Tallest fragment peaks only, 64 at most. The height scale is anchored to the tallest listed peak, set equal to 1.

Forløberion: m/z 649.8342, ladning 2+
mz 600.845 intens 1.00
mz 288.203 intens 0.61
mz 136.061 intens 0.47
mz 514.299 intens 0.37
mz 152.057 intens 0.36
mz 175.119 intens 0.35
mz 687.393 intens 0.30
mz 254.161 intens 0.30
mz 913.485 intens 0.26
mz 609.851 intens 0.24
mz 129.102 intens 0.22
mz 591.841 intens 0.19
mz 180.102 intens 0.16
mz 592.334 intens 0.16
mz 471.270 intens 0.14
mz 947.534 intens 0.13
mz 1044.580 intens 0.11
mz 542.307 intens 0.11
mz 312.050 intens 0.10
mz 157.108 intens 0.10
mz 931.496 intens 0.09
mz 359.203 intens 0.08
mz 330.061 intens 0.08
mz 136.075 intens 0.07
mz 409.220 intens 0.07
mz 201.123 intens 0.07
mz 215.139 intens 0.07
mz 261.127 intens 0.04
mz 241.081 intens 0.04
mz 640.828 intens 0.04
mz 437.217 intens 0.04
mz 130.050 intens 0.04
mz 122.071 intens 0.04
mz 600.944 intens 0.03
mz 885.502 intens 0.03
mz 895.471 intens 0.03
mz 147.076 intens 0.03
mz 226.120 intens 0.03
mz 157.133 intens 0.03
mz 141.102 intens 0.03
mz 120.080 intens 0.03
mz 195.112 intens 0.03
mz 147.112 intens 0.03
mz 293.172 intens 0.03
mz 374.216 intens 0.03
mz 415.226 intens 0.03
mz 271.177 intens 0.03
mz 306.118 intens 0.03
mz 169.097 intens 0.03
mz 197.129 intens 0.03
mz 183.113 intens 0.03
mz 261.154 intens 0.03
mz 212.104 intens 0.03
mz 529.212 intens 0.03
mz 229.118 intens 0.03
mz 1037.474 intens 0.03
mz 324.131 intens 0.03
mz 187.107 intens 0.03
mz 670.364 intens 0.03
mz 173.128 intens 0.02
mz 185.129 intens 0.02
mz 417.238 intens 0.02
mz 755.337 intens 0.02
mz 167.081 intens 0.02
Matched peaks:
175.119,y1
288.203,y2
514.299,y4
254.161,b2
157.108,y1-18
271.177,y2-17
437.217,y7-18^2
947.534,y9-98
1044.580,y10-98
293.172,b3-18
687.393,b7-98
913.485,b9-98
600.845,prec-98^2
640.828,prec-18^2
195.112,internal PP
Best candidate: RPGPPLS[+79.9663]PEIR
Certainty: 99%
Close rivals: none
Modifications: phosphorylation on S7
Calculated mass: 1297.6544 Da
Error: -0.4 ppm
Intensity explained: 50%
Bonds covered: 4 of 10
Source protein: Chromosome alignment-maintaining phosphoprotein 1 (Champ1, Q8K327)
Residues: 410-420
Protein's organism: Mus musculus
Order taken from the database: R1-P2, G3-S7, P8-E9

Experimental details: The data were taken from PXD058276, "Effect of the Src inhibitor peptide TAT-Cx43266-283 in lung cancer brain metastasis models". Material from Mus musculus was analysed. Sample conditions: extract: phosphopeptides (titanium dioxide enrichment). Enzyme: trypsin. The instrument was Q Exactive.